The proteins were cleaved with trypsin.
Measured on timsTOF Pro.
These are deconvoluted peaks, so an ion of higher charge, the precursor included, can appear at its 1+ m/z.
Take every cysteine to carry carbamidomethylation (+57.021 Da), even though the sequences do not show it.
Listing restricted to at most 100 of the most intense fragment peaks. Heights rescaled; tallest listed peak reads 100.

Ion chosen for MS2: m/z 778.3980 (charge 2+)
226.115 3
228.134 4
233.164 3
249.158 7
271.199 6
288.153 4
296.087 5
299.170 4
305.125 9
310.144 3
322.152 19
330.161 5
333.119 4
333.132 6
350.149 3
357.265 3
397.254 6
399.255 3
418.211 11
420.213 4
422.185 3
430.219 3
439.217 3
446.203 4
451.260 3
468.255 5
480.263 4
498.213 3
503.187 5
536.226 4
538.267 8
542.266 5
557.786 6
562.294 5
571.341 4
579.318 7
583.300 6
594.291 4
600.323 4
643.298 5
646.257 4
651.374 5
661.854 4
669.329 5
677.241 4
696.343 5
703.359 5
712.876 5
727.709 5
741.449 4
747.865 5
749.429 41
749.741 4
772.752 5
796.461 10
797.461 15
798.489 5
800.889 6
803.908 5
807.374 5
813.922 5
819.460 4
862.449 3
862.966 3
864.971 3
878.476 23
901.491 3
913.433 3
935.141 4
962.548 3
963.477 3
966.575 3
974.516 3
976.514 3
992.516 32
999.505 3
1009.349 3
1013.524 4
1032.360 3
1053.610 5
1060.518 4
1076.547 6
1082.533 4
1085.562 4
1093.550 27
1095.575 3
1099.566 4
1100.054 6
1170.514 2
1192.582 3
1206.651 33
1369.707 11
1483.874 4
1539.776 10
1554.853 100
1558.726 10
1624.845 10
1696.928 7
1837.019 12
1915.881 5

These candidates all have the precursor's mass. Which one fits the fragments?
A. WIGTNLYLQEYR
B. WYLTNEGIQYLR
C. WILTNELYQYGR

Answer: B (WYLTNEGIQYLR).

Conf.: 99%
Assignments: [(451.260, "y3"), (579.318, "y4"), (749.429, "y6"), (878.476, "y7"), (992.516, "y8"), (1093.550, "y9"), (1206.651, "y10"), (1369.707, "y11"), (350.149, "b2"), (807.374, "b6"), (562.294, "y4-17"), (974.516, "y8-18"), (1076.547, "y9-17"), (322.152, "a2"), (299.170, "internal GIQ")]